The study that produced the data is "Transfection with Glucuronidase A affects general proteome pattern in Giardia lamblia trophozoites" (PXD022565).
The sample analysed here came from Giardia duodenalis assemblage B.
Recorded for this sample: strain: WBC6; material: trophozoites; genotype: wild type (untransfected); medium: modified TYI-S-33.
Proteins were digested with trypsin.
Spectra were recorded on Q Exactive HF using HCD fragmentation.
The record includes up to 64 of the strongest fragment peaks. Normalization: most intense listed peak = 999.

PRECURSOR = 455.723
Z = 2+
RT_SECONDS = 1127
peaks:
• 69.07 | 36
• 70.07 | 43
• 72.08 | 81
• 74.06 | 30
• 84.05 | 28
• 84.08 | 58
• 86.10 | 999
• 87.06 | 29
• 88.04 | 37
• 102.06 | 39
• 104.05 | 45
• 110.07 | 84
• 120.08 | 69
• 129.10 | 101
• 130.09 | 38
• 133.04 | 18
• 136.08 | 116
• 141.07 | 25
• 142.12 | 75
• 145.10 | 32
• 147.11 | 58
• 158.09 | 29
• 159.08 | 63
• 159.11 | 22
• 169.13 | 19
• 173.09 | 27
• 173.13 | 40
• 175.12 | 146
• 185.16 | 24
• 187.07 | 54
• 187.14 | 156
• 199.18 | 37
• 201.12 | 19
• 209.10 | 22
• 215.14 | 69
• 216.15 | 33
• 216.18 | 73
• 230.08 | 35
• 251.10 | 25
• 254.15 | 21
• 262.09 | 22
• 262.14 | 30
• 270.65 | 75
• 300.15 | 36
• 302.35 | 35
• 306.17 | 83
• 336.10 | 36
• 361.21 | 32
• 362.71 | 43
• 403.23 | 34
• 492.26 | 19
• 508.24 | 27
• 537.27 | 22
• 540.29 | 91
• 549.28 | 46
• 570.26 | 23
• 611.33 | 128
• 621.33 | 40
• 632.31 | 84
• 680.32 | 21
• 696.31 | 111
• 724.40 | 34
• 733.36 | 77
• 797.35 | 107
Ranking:
1. ITGMM[+15.9949]VDK | 80%
2. ITGM[+15.9949]MVDK | 20%
Same sequence; the site is what is uncertain.
Identified fragments (top candidate): 147.11 y1+; 262.14 y2+; 361.21 y3+; 508.24 y4+; 696.31 y6+; 797.35 y7+; 215.14 b2+; 129.10 y1-H2O+; 130.09 y1-NH3+; 632.31 y6-CH4SO+; 733.36 y7-CH4SO+; 254.15 b3-H2O+; 187.14 a2+; 141.07 TG-H2O internal; 159.08 TG internal; 336.10 GMM[+15.9949] internal; 72.08 imm V; 74.06 imm T; 84.08 imm K-NH3; 86.10 imm L/I; 88.04 imm D; 104.05 imm M
Probably co-isolated: DAIAHLDR, 2+, precursor 455.74. Ions: 175.12 y1+; 187.07 b2+; 300.15 b3+; 403.23 y3+; 540.29 y4+; 611.33 y5+; 621.33 b6+